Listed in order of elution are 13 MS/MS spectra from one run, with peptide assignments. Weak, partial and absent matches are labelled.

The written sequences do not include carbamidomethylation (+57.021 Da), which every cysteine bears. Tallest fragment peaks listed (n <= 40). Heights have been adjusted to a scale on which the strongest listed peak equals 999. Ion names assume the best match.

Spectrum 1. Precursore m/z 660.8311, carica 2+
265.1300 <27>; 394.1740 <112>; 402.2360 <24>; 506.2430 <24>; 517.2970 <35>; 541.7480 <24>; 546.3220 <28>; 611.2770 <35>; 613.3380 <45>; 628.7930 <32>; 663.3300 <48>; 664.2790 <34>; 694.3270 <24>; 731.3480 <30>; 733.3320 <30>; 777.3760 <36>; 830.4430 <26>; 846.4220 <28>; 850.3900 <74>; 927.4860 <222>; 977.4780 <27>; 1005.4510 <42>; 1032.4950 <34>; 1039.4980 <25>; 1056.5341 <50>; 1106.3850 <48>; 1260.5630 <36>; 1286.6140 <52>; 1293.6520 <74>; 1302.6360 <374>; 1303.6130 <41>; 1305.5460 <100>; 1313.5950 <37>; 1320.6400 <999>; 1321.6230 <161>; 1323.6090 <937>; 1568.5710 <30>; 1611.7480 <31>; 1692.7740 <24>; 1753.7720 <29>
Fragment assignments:
y4 517.2970
y8 830.4430
y9 +P 927.4860
y10 +E 1056.5341
b2 +[Formyl]-HV 265.1300
b3 +E 394.1740
b7 733.3320
y10-NH3 1039.4980
Rank 1: [Formyl]-HVEPGNAAIQEK
Estimated confidence: 40%
Runners-up: other [60%]

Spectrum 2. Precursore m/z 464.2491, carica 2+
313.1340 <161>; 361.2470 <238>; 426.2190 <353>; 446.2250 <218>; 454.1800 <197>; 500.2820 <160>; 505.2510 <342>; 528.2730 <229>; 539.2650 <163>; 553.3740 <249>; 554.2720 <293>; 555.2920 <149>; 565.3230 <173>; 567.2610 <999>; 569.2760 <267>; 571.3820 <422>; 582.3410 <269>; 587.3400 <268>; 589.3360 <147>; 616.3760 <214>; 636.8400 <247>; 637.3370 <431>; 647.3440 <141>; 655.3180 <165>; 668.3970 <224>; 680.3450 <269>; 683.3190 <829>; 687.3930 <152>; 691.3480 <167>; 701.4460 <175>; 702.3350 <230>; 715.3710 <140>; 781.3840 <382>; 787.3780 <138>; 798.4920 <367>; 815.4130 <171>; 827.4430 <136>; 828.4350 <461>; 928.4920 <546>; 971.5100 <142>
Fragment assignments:
y3 +ITK 361.2470
y5 +PI 571.3820
y6 +N[Ammonia-loss] 668.3970
y7 +C 828.4350
b4 454.1800
b5 +I 567.2610
b6 +I 680.3450
b7 +T 781.3840
y5-H2O 553.3740
a5 539.2650
Rank 1: VCN[Ammonia-loss]PIITK
Estimated confidence: 75%
Runners-up: other [25%]

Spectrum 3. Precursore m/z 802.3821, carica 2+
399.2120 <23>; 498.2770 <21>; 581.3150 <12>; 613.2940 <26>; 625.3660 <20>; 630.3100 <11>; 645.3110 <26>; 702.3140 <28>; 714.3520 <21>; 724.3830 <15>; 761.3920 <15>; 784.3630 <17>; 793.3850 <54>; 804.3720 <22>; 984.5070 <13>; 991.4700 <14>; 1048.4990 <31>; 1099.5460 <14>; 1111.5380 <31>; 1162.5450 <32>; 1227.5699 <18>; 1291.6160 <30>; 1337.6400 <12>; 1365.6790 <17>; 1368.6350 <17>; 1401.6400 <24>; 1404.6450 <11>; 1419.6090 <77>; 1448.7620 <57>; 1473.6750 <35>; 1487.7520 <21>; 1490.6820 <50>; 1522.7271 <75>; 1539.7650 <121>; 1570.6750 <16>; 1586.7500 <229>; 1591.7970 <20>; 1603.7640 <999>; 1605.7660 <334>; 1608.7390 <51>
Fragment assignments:
y3 +SHR 399.2120
y4 +V 498.2770
y5 +M[Oxidation] 645.3110
y8 +W[Trp->Kynurenin]GV 991.4700
y9 +G 1048.4990
y10 +N 1162.5450
y13 +AQE 1490.6820
b6 613.2940
y5-CH4SO 581.3150
y9-CH4SO 984.5070
y12-H2O 1401.6400
y13-NH3 1473.6750
prec-H2O++ 793.3850
prec 1603.7640
Rank 1: LAQENGW[Trp->Kynurenin]GVM[Oxidation]VSHR
Estimated confidence: 40%
Runners-up: other [60%]

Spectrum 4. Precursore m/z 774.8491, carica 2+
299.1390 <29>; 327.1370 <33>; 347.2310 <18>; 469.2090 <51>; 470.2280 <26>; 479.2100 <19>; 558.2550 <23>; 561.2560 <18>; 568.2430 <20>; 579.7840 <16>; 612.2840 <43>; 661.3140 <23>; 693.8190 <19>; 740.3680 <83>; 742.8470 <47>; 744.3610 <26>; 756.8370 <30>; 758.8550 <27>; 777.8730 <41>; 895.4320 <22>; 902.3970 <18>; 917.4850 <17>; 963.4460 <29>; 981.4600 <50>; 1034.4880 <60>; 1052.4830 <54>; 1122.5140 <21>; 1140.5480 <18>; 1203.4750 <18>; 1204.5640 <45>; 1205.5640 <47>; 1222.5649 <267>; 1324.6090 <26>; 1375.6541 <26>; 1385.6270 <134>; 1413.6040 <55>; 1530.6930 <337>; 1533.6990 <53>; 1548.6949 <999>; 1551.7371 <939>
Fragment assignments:
y3 +SLK 347.2310
y9 981.4600
y12 +T[Dehydrated]SA 1222.5649
y13 +Y 1385.6270
b2 +YY 327.1370
b5 +T[Dehydrated]SA 568.2430
y9-H2O 963.4460
y10-H2O 1034.4880
y11-NH3 1122.5140
y11-H2O++ 561.2560
y12-H2O 1204.5640
a2 299.1390
prec-CH4SO++ 742.8470
prec 1548.6949
y12-H2O isotope 1205.5640
Rank 1: YYT[Dehydrated]SASGDEM[Oxidation]VSLK
Estimated confidence: 20%
Runners-up: YYTS[Dehydrated]ASGDEM[Oxidation]VSLK [20%]; other [60%]

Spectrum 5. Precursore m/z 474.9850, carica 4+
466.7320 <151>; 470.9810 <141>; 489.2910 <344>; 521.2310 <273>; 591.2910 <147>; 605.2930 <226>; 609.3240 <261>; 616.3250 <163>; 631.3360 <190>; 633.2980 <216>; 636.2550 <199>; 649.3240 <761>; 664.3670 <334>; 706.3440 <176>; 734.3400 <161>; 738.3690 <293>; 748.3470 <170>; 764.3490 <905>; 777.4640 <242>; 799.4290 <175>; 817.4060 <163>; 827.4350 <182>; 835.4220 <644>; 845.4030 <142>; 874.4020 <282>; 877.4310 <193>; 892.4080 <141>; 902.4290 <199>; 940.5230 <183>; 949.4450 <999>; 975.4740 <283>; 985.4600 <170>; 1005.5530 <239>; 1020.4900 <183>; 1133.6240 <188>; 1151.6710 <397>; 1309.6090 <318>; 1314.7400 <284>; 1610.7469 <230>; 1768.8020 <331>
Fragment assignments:
y3 +WRK 489.2910
y4 +C 649.3240
y5 +D 764.3490
y6 +L 877.4310
y15 1768.8020
b10 1020.4900
Rank 1: KGAD[Dehydrated]IMYTGTLDCWRK
Estimated confidence: 15%
Runners-up: KGADIMYTGT[Dehydrated]LDCWRK [10%]; KGADIMYT[Dehydrated]GTLDCWRK [10%]; other [65%]

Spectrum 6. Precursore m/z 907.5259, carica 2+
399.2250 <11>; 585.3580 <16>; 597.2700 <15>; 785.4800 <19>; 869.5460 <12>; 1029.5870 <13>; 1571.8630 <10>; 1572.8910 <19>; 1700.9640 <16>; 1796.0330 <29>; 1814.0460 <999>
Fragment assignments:
y8 869.5460
y9 +C 1029.5870
y14 1572.8910
y15 +K 1700.9640
b5 585.3580
b7 +SI 785.4800
prec 1814.0460
Rank 1: IKELTSICSPIISKPK
Estimated confidence: 90%
Intensity explained: 94%; Species: Mus musculus

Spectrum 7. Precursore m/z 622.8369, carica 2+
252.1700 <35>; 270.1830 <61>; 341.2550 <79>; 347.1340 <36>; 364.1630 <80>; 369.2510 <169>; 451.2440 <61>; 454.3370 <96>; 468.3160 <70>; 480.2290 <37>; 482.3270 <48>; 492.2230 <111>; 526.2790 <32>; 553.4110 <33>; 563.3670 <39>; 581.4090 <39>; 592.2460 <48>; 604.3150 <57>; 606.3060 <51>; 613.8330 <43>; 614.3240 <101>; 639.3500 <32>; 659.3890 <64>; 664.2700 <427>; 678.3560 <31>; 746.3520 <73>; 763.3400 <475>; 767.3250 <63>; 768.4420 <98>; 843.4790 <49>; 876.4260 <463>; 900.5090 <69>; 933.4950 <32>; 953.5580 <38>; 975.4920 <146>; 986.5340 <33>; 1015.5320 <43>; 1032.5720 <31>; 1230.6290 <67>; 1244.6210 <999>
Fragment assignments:
y3 +CGK 364.1630
y5 +GA 492.2230
y7 +GD 664.2700
y8 +V 763.3400
y9 +I 876.4260
y10 +V 975.4920
b2 +[Formyl]-KL 270.1830
b3 +V 369.2510
b4 +I 482.3270
b5 +V 581.4090
y3-NH3 347.1340
b2-H2O 252.1700
a3 341.2550
a4 454.3370
a5 553.4110
prec-H2O++ 613.8330
prec-NH3++ 614.3240
Rank 1: [Formyl]-KLVIVGDGACGK
Estimated confidence: 65%
Runners-up: K[Formyl]LVIVGDGACGK [25%]; other [10%]

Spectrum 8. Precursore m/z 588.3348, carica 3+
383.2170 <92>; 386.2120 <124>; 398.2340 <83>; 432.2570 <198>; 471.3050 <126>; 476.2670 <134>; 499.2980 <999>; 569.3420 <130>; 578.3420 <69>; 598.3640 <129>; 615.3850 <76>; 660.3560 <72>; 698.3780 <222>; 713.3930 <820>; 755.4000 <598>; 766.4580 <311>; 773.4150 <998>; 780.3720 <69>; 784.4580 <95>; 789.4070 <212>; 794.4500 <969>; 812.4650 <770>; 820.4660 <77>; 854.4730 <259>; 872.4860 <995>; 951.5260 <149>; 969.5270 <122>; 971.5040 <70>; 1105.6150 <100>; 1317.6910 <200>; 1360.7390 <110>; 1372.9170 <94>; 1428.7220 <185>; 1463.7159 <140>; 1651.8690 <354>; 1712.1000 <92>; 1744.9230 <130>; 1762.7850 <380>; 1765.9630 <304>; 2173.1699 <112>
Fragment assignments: none made
Rank 1: unidentified

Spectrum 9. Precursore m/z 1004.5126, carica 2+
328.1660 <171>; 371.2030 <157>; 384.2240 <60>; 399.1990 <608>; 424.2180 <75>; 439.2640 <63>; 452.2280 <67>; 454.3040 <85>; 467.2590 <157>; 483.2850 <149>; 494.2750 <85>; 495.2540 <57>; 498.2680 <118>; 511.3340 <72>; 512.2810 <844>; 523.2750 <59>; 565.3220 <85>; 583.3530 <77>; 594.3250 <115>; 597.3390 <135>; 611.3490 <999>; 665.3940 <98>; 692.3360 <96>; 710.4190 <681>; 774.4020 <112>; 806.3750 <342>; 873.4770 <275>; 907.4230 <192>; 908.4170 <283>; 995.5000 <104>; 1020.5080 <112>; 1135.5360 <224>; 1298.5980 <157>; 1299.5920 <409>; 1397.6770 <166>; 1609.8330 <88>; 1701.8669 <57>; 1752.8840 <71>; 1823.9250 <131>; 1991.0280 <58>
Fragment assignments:
y4 494.2750
y6 +TD[Dehydrated] 692.3360
y7 +N 806.3750
y8 +T 907.4230
y9 +I 1020.5080
y10 +D 1135.5360
y11 +Y 1298.5980
y12 +V 1397.6770
y14 +IV 1609.8330
b4 328.1660
b5 +A 399.1990
b6 +I 512.2810
b7 +V 611.3490
b8 +V 710.4190
b9 +Y 873.4770
b6-NH3 495.2540
b7-NH3 594.3250
a5 371.2030
a7 583.3530
prec-H2O++ 995.5000
int. QAAI 384.2240
Rank 1: GAQAAIVVYDITNTD[Dehydrated]TFAR
Estimated confidence: 35%
Runners-up: GAQAAIVVYDITNT[Dehydrated]DTFAR [30%]; GAQAAIVVYDITNTDT[Dehydrated]FAR [20%]
Species: Mus musculus

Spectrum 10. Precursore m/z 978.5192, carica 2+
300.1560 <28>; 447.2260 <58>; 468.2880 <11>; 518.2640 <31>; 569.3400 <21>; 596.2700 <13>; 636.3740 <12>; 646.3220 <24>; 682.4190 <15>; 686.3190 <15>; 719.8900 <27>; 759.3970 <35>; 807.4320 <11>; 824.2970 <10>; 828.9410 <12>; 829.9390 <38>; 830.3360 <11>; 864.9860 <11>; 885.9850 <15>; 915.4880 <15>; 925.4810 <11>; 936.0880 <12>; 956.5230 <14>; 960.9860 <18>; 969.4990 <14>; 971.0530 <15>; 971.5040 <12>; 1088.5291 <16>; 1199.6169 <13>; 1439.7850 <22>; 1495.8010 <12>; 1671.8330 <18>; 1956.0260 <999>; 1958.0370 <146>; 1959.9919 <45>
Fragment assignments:
y4 468.2880
y5 +T 569.3400
y6 +I 682.4190
y13++ 719.8900
y15++ +FA 828.9410
b3 +[Formyl]-SAL 300.1560
b4 +F 447.2260
b5 +A 518.2640
b6 +Q 646.3220
b7 +I 759.3970
prec-H2O++ 969.4990
prec 1956.0260
Rank 1: [Formyl]-SALFAQINQGESITHALK
Estimated confidence: 35%
Runners-up: other [65%]

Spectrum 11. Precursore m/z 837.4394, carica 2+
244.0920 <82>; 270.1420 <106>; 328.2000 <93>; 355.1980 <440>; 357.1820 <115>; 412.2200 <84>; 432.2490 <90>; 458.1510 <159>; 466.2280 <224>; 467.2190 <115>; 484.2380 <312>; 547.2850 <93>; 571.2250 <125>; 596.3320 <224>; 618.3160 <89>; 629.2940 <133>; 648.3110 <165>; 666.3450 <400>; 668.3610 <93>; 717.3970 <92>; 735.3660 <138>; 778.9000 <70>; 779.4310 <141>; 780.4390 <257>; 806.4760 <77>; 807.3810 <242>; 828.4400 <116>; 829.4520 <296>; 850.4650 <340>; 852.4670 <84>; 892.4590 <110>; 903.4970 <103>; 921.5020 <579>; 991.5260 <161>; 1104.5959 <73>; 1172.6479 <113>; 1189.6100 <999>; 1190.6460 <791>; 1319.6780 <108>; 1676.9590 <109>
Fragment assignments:
y4 432.2490
y6 +AY 666.3450
y7 +L 779.4310
y8 +A 850.4650
y9 +A 921.5020
y12 +PTA 1190.6460
y13 +E 1319.6780
b3 +[Formyl]-VIN 355.1980
b4 +E 484.2380
y9-H2O 903.4970
y12-H2O 1172.6479
b4-H2O 466.2280
b4-NH3 467.2190
b7-H2O 735.3660
b8-NH3 807.3810
b10-NH3 991.5260
prec-H2O++ 828.4400
int. NE 244.0920
int. PTA 270.1420
int. PTAAA 412.2200
Rank 1: [Formyl]-VINEPTAAALAYGLDK
Estimated confidence: 35%
Runners-up: other [65%]

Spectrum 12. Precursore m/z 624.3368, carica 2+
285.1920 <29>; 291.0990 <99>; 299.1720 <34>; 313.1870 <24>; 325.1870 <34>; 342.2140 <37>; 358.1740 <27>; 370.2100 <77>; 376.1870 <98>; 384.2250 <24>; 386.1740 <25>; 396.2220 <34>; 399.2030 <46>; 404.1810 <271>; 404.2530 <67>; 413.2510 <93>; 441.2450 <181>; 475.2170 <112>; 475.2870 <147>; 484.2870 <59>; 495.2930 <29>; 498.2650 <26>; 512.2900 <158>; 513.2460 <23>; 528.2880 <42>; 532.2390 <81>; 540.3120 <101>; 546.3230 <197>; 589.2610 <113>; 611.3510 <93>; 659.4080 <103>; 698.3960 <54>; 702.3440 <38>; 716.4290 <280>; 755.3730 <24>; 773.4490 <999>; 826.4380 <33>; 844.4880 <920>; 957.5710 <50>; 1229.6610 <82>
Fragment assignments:
y4 404.2530
y5 +A 475.2870
y6 +A 546.3230
y7 +I 659.4080
y8 +G 716.4290
y9 +G 773.4490
y10 +A 844.4880
y11 +L 957.5710
b2 +[Formyl]-DF 291.0990
b3 +L 404.1810
b4 +A 475.2170
b5 +G 532.2390
b6 +G 589.2610
b7 +I 702.3440
b3-H2O 386.1740
b8-H2O 755.3730
a3 376.1870
int. LAGG 299.1720
int. GIAA 313.1870
Rank 1: [Formyl]-DFLAGGIAAAVSK
Estimated confidence: 85%
Runners-up: other [15%]
Intensity explained: 74%; Species: Mus musculus

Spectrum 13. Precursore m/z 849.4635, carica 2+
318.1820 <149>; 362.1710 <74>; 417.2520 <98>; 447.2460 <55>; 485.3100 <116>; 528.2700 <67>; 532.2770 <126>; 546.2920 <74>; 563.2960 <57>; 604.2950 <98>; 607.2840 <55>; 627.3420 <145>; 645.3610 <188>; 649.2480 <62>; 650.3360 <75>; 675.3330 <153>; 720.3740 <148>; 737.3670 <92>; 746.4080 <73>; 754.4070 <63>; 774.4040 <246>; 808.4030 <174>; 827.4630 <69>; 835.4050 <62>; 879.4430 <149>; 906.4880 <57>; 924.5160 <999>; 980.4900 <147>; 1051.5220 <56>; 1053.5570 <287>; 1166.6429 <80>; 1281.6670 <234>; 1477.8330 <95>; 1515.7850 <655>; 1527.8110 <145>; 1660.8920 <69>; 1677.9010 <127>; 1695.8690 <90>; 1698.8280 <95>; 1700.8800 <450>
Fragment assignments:
y5 627.3420
y7 +TV 827.4630
y8 +P 924.5160
y9 +E 1053.5570
y10 +L 1166.6429
y13 +FVD 1527.8110
b3 +AVF 318.1820
b4 +V 417.2520
b5 +D 532.2770
b6 +L 645.3610
b7 +E 774.4040
b12 1281.6670
a7 746.4080
int. FVD 362.1710
Rank 1: AVFVDLEPTVID[Dehydrated]EIR
Estimated confidence: 60%
Runners-up: AVFVDLEPTVIDE[Dehydrated]IR [25%]; other [15%]
Species: Mus musculus

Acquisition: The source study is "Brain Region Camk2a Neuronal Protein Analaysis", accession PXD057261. The material is from Mus musculus. Sample conditions: extract: BONCAT-labelled protein enrichment (DBCO beads). The protease here was trypsin. Acquired on timsTOF Pro.